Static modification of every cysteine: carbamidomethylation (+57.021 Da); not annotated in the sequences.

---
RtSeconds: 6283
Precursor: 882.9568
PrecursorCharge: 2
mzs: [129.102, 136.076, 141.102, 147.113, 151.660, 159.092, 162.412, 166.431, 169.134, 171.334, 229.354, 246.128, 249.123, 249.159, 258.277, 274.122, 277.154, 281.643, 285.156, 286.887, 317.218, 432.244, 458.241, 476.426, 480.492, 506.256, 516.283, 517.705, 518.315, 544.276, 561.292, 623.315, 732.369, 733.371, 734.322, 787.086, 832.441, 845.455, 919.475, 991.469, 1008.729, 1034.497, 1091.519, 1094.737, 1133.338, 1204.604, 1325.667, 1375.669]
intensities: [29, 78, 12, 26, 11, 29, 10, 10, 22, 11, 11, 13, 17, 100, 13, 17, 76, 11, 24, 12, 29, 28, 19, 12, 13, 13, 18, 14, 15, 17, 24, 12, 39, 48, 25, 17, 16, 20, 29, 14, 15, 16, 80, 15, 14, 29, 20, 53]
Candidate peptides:
  LYIGNLGDSVTAEDLGK 0.99
Modified residues: none | Elemental formula: C77H125N19O28 | Precursor error: +2.8 ppm | Bonds covered: 10 of 16 | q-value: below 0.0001 | Measured neutral mass: 1763.899 Da
Fragment assignments: {"y1-18": 129.102, "imm Y": 136.076, "y1": 147.113, "a2": 249.159, "b2": 277.154, "internal IGN": 285.156, "y3": 317.218, "y4": 432.244, "b5-17": 544.276, "y7": 733.371, "y8": 832.441, "y9": 919.475, "y10": 1034.497, "y11": 1091.519, "y14": 1375.669}

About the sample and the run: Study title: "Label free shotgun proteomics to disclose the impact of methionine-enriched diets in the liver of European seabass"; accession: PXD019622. The sample is from Dicentrarchus labrax. The sample: material: liver; time: 85 days of feeding. Digested with trypsin. Mass spectrometer used: Q Exactive.